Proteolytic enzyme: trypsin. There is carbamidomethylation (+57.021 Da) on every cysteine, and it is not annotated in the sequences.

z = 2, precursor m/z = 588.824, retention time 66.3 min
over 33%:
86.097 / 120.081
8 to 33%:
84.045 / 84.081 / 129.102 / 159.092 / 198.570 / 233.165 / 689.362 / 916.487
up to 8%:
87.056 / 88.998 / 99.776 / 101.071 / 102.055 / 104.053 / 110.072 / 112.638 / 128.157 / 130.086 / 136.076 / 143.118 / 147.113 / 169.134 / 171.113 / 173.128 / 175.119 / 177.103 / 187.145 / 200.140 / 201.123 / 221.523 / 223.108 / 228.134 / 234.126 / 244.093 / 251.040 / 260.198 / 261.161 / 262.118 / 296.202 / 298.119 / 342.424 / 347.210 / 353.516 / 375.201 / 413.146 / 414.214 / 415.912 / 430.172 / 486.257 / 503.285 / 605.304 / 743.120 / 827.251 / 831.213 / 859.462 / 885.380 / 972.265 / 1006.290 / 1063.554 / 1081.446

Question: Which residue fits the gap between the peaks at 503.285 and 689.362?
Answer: The two peaks differ by 186.077; this matches tryptophan (W), residue mass 186.079.

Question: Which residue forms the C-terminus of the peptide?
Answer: Lysine, written K.

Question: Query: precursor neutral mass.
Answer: 1175.633 Da, calculated as (m/z − 1.00728) × 2.

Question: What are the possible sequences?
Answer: IFGGLWQDIK
Match confidence: 99%

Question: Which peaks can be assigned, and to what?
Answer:
* 86.097 = imm(L/I)
* 120.081 = imm(F)
* 916.487 = y8
* 233.165 = a2
* 129.102 = y1-18
* 84.081 = imm(K-17)
* 689.362 = y5
* 159.092 = imm(W)
* 84.045 = imm(Q-17)
* 101.071 = imm(Q)
* 1063.554 = y9
* 260.198 = y2
* 147.113 = y1
* 430.172 = WQD internal
* 414.214 = GGLW internal
* 261.161 = b2
* 130.086 = y1-17
* 503.285 = y4
* 143.118 = GL-28 internal
* 262.118 = FGG internal
* 859.462 = y7
* 228.134 = GGL internal
* 486.257 = y4-17
* 244.093 = QD internal
* 347.210 = a4
* 375.201 = b4
* 171.113 = GL internal

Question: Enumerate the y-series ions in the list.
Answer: y1, y2, y4, y5, y7, y8 and y9.

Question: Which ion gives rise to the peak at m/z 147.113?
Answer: m/z: 147.113 | Ion: y1 | Description: the last residue (K), charge 1+